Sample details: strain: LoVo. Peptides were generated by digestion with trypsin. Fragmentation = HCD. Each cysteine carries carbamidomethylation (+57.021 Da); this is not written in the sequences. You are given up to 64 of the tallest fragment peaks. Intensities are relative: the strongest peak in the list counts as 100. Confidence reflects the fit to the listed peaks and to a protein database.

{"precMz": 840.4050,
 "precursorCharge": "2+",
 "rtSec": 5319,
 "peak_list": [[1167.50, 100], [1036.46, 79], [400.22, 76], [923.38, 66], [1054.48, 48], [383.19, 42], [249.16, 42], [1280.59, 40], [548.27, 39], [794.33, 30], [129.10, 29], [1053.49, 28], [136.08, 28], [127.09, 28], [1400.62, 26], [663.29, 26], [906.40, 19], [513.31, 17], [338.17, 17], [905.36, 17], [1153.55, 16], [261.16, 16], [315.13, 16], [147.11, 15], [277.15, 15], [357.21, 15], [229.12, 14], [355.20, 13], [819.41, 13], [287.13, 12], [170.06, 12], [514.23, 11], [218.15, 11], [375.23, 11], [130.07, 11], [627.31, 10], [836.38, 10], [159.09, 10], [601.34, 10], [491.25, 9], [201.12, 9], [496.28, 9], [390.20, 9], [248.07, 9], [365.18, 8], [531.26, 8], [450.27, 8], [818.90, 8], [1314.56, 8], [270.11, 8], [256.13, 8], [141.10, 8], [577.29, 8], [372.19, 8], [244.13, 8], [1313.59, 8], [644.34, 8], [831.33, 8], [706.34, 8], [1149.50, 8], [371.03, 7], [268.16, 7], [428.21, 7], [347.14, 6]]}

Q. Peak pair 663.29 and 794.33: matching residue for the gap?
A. Peak-to-peak difference 131.04; matches methionine (M), residue mass 131.04.

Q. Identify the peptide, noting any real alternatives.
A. (+43.01)-IDKLMIEMDGTENK 95%

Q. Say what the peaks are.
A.
a(1) 129.10
y(1) 147.11
a(2) 244.13
y(2) 261.16
internal DKL 357.21
y(3)-H2O 372.19
b(3)-NH3 383.19
y(3) 390.20
b(3) 400.22
y(4) 491.25
b(4)-NH3 496.28
b(4) 513.31
y(5) 548.27
b(5)-NH3 627.31
b(5) 644.34
y(6) 663.29
y(7) 794.33
y(8)-H2O 905.36
y(8) 923.38
y(9) 1036.46
y(10) 1167.50
y(11) 1280.59

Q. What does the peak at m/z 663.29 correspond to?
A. It is y(6) at m/z 663.29: the last 6 residues (DGTENK), charge 1+.

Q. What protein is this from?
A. Alpha-enolase (ENO1, P06733), residues 90 to 103.

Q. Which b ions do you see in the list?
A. b3, b4 and b5.

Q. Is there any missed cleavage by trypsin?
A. It contains 1, located after K3.